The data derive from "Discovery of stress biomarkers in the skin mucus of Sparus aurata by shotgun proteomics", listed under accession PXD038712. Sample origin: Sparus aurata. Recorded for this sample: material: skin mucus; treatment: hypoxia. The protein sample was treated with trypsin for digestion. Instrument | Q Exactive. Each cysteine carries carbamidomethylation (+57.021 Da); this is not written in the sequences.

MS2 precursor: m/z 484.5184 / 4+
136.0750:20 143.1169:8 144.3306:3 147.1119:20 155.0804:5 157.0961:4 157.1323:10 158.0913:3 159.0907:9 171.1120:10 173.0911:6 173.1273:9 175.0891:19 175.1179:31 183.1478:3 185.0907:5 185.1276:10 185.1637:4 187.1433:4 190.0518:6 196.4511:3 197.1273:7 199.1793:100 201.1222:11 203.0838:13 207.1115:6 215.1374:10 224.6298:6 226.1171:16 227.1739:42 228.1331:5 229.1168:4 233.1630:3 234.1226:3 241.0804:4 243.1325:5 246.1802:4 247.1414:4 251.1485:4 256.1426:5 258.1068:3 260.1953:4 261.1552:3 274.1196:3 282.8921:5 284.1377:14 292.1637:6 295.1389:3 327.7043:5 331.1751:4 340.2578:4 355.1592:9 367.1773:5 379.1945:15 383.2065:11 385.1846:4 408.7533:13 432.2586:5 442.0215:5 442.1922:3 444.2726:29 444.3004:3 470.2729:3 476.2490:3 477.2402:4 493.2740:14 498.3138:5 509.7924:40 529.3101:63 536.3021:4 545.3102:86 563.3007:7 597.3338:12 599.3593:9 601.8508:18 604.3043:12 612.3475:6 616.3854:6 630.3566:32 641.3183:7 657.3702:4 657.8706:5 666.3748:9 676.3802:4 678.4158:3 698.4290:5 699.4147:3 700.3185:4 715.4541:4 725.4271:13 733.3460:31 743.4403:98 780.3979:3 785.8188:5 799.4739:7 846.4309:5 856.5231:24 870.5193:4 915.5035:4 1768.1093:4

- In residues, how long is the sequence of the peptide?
  The peptide has 17 residues.

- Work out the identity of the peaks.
  y1 (175.1179), y3 (444.3004), y5 (616.3854), y6 (715.4541), y7^2 (408.7533), y8^2 (444.2726), y9^2 (509.7924), y10^2 (545.3102), y11^2 (601.8508), y12^2 (666.3748), b2 (292.1637), b3 (379.1945), b4 (476.2490), b5 (604.3043), b6 (733.3460), b6^2 (367.1773), b7 (846.4309), y1-NH3 (158.0913), y4-NH3 (498.3138), y5-NH3 (599.3593), y6-NH3 (698.4290), y7-NH3 (799.4739), y10-H2O^2 (536.3021), y12-H2O^2 (657.3702), int AMA (274.1196), int PQE (355.1592), int SPQE (442.1922), immonium Y (136.0750), y12-H2O^2 isotope (657.8706)

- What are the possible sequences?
  KYSPQEIAMATVTALRR
Conf.: 0.99
Probable co-eluting peptide: LLLTPWVK (2+), giving y1 (147.1119), b2 (227.1739), y2 (246.1802), b3 (340.2578), y3 (432.2586), y4 (529.3101), y5 (630.3566), y6 (743.4403), y7 (856.5231)